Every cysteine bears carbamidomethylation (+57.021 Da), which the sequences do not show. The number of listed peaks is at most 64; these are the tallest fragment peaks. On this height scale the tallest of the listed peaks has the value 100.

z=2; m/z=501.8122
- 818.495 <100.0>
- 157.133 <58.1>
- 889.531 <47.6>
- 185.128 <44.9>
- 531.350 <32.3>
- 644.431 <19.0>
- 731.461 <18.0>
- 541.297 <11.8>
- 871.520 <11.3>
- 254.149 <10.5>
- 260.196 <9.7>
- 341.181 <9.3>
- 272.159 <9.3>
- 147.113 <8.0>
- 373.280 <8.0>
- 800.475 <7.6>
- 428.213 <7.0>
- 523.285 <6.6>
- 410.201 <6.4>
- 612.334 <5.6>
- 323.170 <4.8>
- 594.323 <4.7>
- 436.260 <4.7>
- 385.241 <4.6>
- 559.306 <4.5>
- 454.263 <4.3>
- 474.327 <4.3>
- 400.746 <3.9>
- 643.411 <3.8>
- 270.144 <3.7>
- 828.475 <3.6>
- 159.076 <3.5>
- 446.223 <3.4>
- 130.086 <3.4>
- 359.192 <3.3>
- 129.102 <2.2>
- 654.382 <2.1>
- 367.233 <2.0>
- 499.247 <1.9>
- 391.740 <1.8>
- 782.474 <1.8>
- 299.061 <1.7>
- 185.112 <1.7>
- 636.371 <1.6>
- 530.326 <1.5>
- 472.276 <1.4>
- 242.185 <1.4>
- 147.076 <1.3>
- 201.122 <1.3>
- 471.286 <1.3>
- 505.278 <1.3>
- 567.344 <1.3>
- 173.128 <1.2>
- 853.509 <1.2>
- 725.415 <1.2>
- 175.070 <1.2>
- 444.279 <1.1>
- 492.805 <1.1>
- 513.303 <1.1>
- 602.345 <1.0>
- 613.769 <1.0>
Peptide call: IASSIGTILK (confidence 99%)
Matched intensity: 82%
Source protein: CTP synthase 2 (CTPS2, Q9NRF8)
Residues: 19-28
Species: Homo sapiens
Measured neutral mass: 1001.610 Da
Residues the ladder does not order: none
Ion assignments: 129.102 -> y1-H2O, 130.086 -> y1-NH3, 147.076 -> int SS-CO, 147.113 -> y1, 157.133 -> a2, 159.076 -> int AS, 173.128 -> int SI-CO, 175.070 -> int SS, 185.128 -> b2, 201.122 -> int SI, 242.185 -> y2-H2O, 254.149 -> b3-H2O, 260.196 -> y2, 272.159 -> b3, 341.181 -> b4-H2O, 359.192 -> b4, 373.280 -> y3, 385.241 -> int IGTI, 400.746 -> y8-H2O 2+, 444.279 -> a5, 454.263 -> b5-H2O, 472.276 -> b5, 474.327 -> y4, 492.805 -> precursor-H2O 2+, 531.350 -> y5, 612.334 -> b7-H2O, 644.431 -> y6, 725.415 -> b8-H2O, 731.461 -> y7, 818.495 -> y8, 871.520 -> y9-H2O, 889.531 -> y9

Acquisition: The sample comes from Homo sapiens. The method of fragmentation was HCD.